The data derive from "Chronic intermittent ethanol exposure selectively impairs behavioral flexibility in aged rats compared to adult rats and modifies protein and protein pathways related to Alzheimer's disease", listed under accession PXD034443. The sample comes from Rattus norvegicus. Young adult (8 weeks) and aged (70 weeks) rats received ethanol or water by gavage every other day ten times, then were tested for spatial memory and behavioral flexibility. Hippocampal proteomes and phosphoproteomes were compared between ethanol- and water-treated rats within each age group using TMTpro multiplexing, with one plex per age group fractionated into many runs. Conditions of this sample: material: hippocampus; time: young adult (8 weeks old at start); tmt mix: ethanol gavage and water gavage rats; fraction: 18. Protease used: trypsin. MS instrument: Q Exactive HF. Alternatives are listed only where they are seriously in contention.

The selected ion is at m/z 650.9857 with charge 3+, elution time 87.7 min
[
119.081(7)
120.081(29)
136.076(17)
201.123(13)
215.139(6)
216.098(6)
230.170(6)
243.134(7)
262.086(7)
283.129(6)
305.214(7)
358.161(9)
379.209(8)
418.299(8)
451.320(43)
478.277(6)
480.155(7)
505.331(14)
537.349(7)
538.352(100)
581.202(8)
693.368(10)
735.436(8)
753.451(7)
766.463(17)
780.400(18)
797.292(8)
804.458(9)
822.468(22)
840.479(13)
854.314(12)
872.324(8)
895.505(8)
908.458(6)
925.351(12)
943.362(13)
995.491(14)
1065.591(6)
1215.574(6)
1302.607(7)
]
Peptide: TC[Carbamidomethyl]GFDFSGALEDISK[TMTpro]
Conf.: 99%
Mods: carbamidomethylation on C2 and a TMTpro tag on K15
Formula: C79[13C]7H132N18[15N]2O29S
Theoretical neutral mass: 1949.9365 Da
Matched intensity: 61%
Backbone bonds with an ion: 8 of 14
Measured neutral mass: 1949.935 Da
Stretches of unproven order: T1-C2, G3-D5, F6-G8, D12-I13
Annotation: 120.081 = F immonium, 201.123 = IS internal, 215.139 = LE-CO internal, 216.098 = SGA internal, 243.134 = LE internal, 262.086 = b2, 305.214 = whole tag, 358.161 = LED internal, 451.320 = y1, 480.155 = C[Carbamidomethyl]GFD internal, 538.352 = y2, 581.202 = b5, 766.463 = y4, 797.292 = b7-H2O, 854.314 = b8-H2O, 872.324 = b8, 895.505 = y5, 925.351 = b9-H2O, 943.362 = b9